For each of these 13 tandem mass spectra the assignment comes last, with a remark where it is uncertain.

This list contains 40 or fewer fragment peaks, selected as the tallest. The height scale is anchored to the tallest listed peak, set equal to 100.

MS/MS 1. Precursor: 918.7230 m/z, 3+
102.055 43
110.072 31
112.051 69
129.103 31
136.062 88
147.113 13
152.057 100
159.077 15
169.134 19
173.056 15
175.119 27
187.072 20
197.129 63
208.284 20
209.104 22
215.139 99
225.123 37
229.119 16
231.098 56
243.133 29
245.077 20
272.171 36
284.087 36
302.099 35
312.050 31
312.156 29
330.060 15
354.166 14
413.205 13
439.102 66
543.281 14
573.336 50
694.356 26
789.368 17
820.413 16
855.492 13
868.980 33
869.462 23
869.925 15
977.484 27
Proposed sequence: unknown

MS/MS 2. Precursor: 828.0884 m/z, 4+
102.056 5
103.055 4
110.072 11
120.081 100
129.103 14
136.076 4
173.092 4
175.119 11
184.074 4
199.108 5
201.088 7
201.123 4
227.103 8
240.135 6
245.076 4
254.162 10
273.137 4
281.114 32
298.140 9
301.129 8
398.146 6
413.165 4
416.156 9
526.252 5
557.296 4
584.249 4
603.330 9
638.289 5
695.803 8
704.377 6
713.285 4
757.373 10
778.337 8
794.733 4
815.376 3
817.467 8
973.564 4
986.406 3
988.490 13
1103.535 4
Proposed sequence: HYDPAEDPS(+79.97)DDDEEVPEAIDPNKIDMDR picked at isotope +2, 90%
Molecular formula: C134H200N35O59PS; Calculated monoisotopic mass: 3306.3184 Da; Matched intensity: 30%
Annotated peaks:
| m/z | ion |
|---|---|
| 175.12 | y1+ |
| 988.49 | y8+ |
| 1103.54 | y9+ |
| 757.37 | y13++ |
| 301.13 | b2+ |
| 416.16 | b3+ |
| 584.25 | b5+ |
| 713.29 | b6+ |
| 398.15 | b3-H2O+ |
| 273.14 | a2+ |
| 298.14 | int. PAE |
| 413.17 | int. DPAE |
| 526.25 | int. PEAID |
| 102.06 | imm(E) |
| 110.07 | imm(H) |
| 136.08 | imm(Y) |

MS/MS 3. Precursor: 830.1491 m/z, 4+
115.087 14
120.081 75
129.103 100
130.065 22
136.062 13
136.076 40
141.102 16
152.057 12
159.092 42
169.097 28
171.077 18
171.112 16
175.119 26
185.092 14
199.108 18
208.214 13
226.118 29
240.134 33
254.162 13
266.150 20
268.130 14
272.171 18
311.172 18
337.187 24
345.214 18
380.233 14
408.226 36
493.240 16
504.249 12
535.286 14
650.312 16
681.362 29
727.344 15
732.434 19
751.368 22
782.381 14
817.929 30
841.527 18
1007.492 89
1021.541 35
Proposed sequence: ST(+79.97)PAATFSWSSAPPAAAPSTTLKPQTTGSNFR picked at isotope +2, 25%; or S(+79.97)TPAATFSWSSAPPAAAPSTTLKPQTTGSNFR picked at isotope +2, 10%; or STPAATFS(+79.97)WSSAPPAAAPSTTLKPQTTGSNFR picked at isotope +2, 10%; or STPAAT(+79.97)FSWSSAPPAAAPSTTLKPQTTGSNFR picked at isotope +2, 5%
The fragments leave the site open.
Annotated peaks, taking the likeliest candidate:
| m/z | ion |
|---|---|
| 175.12 | y1+ |
| 782.38 | y7+ |
| 1007.49 | y9+ |
| 504.25 | y9++ |
| 817.93 | y15++ |
| 1021.54 | y20++ |
| 681.36 | y20+++ |
| 171.08 | b2-H3PO4+ |
| 268.13 | b3-H3PO4+ |
| 240.13 | int. PAA |
| 266.15 | int. APP |
| 311.17 | int. PAAA |
| 337.19 | int. APPA |
| 408.23 | int. PPAAA |
| 120.08 | imm(F) |
| 159.09 | imm(W) |

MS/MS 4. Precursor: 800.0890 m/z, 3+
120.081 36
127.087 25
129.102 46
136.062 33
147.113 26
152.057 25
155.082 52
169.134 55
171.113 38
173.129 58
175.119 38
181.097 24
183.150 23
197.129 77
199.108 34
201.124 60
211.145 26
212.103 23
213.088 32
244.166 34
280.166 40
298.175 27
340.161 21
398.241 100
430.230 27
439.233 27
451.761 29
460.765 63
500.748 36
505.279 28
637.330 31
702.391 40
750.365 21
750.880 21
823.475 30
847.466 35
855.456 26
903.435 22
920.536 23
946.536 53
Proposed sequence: VPLPTPNGAVPVTPGPPVQT(+79.97)PGPK picked at isotope +1, 55%; or VPLPTPNGAVPVT(+79.97)PGPPVQTPGPK picked at isotope +1, 35%
The fragments leave the site open.
Annotated peaks, taking the likeliest candidate:
| m/z | ion |
|---|---|
| 147.11 | y1+ |
| 244.17 | y2+ |
| 398.24 | y4+ |
| 903.44 | y8+ |
| 500.75 | y9++ |
| 197.13 | b2+ |
| 847.47 | b9+ |
| 946.54 | b10+ |
| 129.10 | y1-H2O+ |
| 451.76 | y9-H3PO4++ |
| 169.13 | a2+ |
| 280.17 | int. PVT-H2O |
| 298.18 | int. PVT |
| 340.16 | int. PNGA |
| 439.23 | int. PNGAV |

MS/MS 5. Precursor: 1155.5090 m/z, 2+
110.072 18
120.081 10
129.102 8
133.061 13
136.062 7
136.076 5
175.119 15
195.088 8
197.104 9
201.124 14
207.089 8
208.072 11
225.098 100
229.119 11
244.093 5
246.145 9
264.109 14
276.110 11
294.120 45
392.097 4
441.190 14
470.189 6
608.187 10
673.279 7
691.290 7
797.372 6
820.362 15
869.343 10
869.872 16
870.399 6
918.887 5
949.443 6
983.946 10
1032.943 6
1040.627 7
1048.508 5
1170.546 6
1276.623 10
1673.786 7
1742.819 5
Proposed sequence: SHS(+79.97)FSYPRPEPENEVLDIN, 95%
Molecular formula: C98H145N26O37P; Calculated monoisotopic mass: 2309.0002 Da; Matched intensity: 67%; Cleavage: one end was not made by the enzyme
Annotated peaks:
| m/z | ion |
|---|---|
| 133.06 | y1+ |
| 246.15 | y2+ |
| 225.10 | b2+ |
| 392.10 | b3+ |
| 869.34 | b14++ |
| 918.89 | b15++ |
| 1032.94 | b17++ |
| 229.12 | y2-NH3+ |
| 207.09 | b2-H2O+ |
| 294.12 | b3-H3PO4+ |
| 441.19 | b4-H3PO4+ |
| 608.19 | b5-H2O+ |
| 691.29 | b6-H3PO4+ |
| 1170.55 | b10-H3PO4+ |
| 820.36 | b14-H3PO4++ |
| 983.95 | b17-H3PO4++ |
| 197.10 | a2+ |
| 244.09 | int. EN |
| 470.19 | int. EPEN |
| 110.07 | imm(H) |
| 120.08 | imm(F) |
| 136.08 | imm(Y) |

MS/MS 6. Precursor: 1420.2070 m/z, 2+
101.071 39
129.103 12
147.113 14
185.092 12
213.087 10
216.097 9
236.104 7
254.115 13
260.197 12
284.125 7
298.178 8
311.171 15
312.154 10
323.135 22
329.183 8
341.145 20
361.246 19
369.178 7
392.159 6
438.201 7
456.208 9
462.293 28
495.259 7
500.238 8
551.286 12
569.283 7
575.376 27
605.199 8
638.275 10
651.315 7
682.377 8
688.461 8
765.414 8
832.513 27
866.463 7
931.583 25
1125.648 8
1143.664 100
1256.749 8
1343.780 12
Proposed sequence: LSQPSSS(+79.97)PSSLDTQSIPDVGSILTTLK picked at isotope +1, 35%; or LSQPSSSPSSLDT(+79.97)QSIPDVGSILTTLK picked at isotope +1, 15%; or LSQPSSSPSS(+79.97)LDTQSIPDVGSILTTLK picked at isotope +1, 10%; or LSQPS(+79.97)SSPSSLDTQSIPDVGSILTTLK picked at isotope +1, 10%
The fragments leave the site open.
Annotated peaks, taking the likeliest candidate:
| m/z | ion |
|---|---|
| 147.11 | y1+ |
| 260.20 | y2+ |
| 361.25 | y3+ |
| 462.29 | y4+ |
| 575.38 | y5+ |
| 688.46 | y6+ |
| 832.51 | y8+ |
| 931.58 | y9+ |
| 1143.66 | y11+ |
| 1256.75 | y12+ |
| 1343.78 | y13+ |
| 329.18 | b3+ |
| 129.10 | y1-H2O+ |
| 1125.65 | y11-H2O+ |
| 311.17 | b3-H2O+ |
| 312.15 | b3-NH3+ |
| 495.26 | b5-H2O+ |
| 185.09 | int. PS |
| 213.09 | int. PD |
| 216.10 | int. SQ |
| 298.18 | int. SIP |
| 369.18 | int. PDVG |
| 456.21 | int. PDVGS |
| 500.24 | int. PSSLD |
| 101.07 | imm(Q) |

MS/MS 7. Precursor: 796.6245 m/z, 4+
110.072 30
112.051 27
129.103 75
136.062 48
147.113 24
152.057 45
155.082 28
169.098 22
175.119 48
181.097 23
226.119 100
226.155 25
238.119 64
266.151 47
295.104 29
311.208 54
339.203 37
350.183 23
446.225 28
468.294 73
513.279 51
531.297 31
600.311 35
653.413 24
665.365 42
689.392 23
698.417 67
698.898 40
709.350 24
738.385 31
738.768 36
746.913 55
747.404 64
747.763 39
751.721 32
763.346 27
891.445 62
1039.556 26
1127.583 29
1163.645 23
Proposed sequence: ASS(+79.97)PAPGAIPPAPVS(+79.97)PTSKPSYAPGHSPPGSR picked at isotope +1, 20%; or ASSPAPGAIPPAPVS(+79.97)PTS(+79.97)KPSYAPGHSPPGSR picked at isotope +1, 5%
The fragments leave the site open.
Annotated peaks, taking the likeliest candidate:
| m/z | ion |
|---|---|
| 175.12 | y1+ |
| 513.28 | y5+ |
| 600.31 | y6+ |
| 891.45 | y9+ |
| 446.23 | y9++ |
| 110.07 | imm(H) |

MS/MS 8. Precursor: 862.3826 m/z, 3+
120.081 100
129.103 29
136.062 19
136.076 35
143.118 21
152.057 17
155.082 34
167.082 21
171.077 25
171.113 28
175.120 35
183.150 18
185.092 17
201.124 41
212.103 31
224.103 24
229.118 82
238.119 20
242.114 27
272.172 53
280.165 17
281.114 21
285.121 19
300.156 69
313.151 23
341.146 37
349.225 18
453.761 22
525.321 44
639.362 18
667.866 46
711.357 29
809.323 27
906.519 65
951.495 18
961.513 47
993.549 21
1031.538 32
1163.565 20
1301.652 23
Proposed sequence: AAS(+79.97)GRGSAAPS(+79.97)PIPGGEPVGYAEGLR picked at isotope +1, 30%; or AASGRGS(+79.97)AAPS(+79.97)PIPGGEPVGYAEGLR picked at isotope +1, 30%
The fragments leave the site open.
Annotated peaks, taking the likeliest candidate:
| m/z | ion |
|---|---|
| 175.12 | y1+ |
| 961.51 | y9+ |
| 1301.65 | y13+ |
| 809.32 | b9+ |
| 212.10 | b3-H3PO4+ |
| 711.36 | b9-H3PO4+ |
| 136.08 | imm(Y) |

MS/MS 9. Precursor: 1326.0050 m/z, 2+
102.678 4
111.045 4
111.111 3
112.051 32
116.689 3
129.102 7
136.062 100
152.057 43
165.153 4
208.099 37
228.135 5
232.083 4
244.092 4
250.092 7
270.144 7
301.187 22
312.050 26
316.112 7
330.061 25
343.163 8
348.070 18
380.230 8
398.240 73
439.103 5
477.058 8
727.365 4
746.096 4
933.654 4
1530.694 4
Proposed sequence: VQDAEATETVS(+79.97)DADDT(+79.97)DSGNAPPGK picked at isotope +1, 15%; or VQDAEATET(+79.97)VSDADDT(+79.97)DSGNAPPGK picked at isotope +1, 10%; or VQDAEAT(+79.97)ETVSDADDT(+79.97)DSGNAPPGK picked at isotope +1, 10%; or VQDAEATET(+79.97)VS(+79.97)DADDTDSGNAPPGK picked at isotope +1, 5%
The fragments leave the site open.
Annotated peaks, taking the likeliest candidate:
| m/z | ion |
|---|---|
| 301.19 | y3+ |
| 398.24 | y4+ |
| 727.37 | y8+ |
| 228.14 | b2+ |
| 343.16 | b3+ |
| 129.10 | y1-H2O+ |
| 380.23 | y4-H2O+ |
| 316.11 | int. DAE |

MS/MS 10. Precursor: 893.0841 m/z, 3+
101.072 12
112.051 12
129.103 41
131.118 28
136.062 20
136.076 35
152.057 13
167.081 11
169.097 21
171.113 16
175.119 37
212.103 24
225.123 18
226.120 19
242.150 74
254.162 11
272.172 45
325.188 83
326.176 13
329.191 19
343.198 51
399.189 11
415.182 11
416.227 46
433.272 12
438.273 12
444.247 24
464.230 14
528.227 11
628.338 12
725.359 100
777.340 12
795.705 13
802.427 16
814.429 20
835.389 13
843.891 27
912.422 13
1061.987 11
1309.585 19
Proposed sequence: LQTIPATEEASKPSGMET(+79.97)PPDSPGR picked at isotope +1, 85%
Molecular formula: C109H179N30O44PS; Calculated monoisotopic mass: 2675.2150 Da; Matched intensity: 52%
Annotated peaks:
| m/z | ion |
|---|---|
| 175.12 | y1+ |
| 329.19 | y3+ |
| 416.23 | y4+ |
| 725.36 | y7+ |
| 242.15 | b2+ |
| 343.20 | b3+ |
| 1309.59 | y13-H3PO4+ |
| 1061.99 | y21-H3PO4++ |
| 225.12 | b2-NH3+ |
| 325.19 | b3-H2O+ |
| 438.27 | b4-H2O+ |
| 169.10 | int. PA |
| 399.19 | int. PATE |
| 528.23 | int. PATEE |
| 101.07 | imm(Q) |

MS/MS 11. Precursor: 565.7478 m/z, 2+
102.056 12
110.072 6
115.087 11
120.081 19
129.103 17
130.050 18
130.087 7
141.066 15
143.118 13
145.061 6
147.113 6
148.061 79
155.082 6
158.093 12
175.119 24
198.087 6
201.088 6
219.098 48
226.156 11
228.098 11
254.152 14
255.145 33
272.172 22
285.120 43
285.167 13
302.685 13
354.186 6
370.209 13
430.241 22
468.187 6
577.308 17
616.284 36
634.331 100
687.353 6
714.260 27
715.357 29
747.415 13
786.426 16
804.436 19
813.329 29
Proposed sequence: RQS(+79.97)FDVVAE, 99%
Molecular formula: C45H72N13O19P; Calculated monoisotopic mass: 1129.4805 Da; Matched intensity: 40%; Cleavage: one end was not made by the enzyme
Annotated peaks:
| m/z | ion |
|---|---|
| 148.06 | y1+ |
| 219.10 | y2+ |
| 285.17 | b2+ |
| 714.26 | b5+ |
| 813.33 | b6+ |
| 130.05 | y1-H2O+ |
| 201.09 | y2-H2O+ |
| 354.19 | b3-H3PO4+ |
| 616.28 | b5-H3PO4+ |
| 715.36 | b6-H3PO4+ |
| 102.06 | imm(E) |
| 120.08 | imm(F) |

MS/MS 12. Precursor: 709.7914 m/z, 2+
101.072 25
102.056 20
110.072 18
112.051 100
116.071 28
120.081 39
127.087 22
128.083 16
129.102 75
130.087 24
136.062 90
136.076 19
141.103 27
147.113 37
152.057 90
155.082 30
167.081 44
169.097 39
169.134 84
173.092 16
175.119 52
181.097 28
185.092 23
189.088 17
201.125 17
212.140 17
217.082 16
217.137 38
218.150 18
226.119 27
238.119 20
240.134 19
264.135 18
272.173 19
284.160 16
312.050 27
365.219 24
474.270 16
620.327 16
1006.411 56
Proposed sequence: LMPS(+79.97)NGDEEFAK picked at isotope +1, 65%
Annotated peaks:
| m/z | ion |
|---|---|
| 147.11 | y1+ |
| 218.15 | y2+ |
| 365.22 | y3+ |
| 129.10 | y1-H2O+ |
| 130.09 | y1-NH3+ |
| 201.13 | y2-NH3+ |
| 217.14 | a2+ |
| 102.06 | imm(E) |
| 120.08 | imm(F) |

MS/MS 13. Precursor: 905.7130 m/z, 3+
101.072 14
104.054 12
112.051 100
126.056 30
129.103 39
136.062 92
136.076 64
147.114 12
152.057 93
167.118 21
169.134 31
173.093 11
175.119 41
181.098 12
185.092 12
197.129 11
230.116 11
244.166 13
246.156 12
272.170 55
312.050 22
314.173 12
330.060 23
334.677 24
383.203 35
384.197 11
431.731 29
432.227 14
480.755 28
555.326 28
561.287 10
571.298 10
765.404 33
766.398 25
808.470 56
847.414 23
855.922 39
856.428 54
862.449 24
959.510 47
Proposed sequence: TATPNT(+79.97)PASTSNMAS(+79.97)YPPPPPNGAGR picked at isotope +1, 20%; or TAT(+79.97)PNTPASTSNMAS(+79.97)YPPPPPNGAGR picked at isotope +1, 20%; or TAT(+79.97)PNT(+79.97)PASTSNMASYPPPPPNGAGR picked at isotope +1, 10%
The fragments leave the site open.
Annotated peaks, taking the likeliest candidate:
| m/z | ion |
|---|---|
| 175.12 | y1+ |
| 571.30 | y6+ |
| 334.68 | y7++ |
| 765.40 | y8+ |
| 383.20 | y8++ |
| 862.45 | y9+ |
| 431.73 | y9++ |
| 959.51 | y10+ |
| 173.09 | b2+ |
| 104.05 | imm(M) |
| 136.08 | imm(Y) |

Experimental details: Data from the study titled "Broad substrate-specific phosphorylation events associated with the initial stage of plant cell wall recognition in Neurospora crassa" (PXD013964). The specimen is from Neurospora crassa. Proteins were subjected to digestion with trypsin. The peptides were measured on Q Exactive.